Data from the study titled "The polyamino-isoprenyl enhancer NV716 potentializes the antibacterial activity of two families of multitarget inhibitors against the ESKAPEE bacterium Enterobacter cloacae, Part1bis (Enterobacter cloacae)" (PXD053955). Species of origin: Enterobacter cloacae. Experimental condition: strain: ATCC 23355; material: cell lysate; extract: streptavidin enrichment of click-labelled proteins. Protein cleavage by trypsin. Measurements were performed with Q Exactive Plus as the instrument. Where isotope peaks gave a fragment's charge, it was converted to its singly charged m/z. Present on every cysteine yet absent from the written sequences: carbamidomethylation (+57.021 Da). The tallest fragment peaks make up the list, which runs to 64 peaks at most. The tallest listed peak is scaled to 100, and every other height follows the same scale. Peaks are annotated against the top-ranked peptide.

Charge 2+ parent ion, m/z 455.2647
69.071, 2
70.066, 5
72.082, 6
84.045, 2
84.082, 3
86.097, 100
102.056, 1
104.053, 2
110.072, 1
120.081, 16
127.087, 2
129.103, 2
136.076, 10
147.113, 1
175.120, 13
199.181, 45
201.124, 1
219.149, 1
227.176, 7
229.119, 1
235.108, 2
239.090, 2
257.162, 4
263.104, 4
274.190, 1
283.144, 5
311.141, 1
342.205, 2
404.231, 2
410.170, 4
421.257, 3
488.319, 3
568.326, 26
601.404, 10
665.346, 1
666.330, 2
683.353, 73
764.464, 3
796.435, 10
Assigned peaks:
175.120 → y1
274.190 → y2
421.257 → y3
568.326 → y4
683.353 → y5
796.435 → y6
227.176 → b2
342.205 → b3
257.162 → y2-NH3
404.231 → y3-NH3
665.346 → y5-H2O
666.330 → y5-NH3
199.181 → a2
201.124 → internal-ID-CO
229.119 → internal-ID
235.108 → internal-DF-CO
263.104 → internal-DF
410.170 → internal-DFF
72.082 → imm(V)
86.097 → imm(L/I)
120.081 → imm(F)
Shortlist: {"LIDFFVR": "very strong"}
Modified residues: none | Molecular formula: C45H68N10O10 | Precursor error: +3.1 ppm | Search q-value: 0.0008 | Residues whose order the peaks leave open: none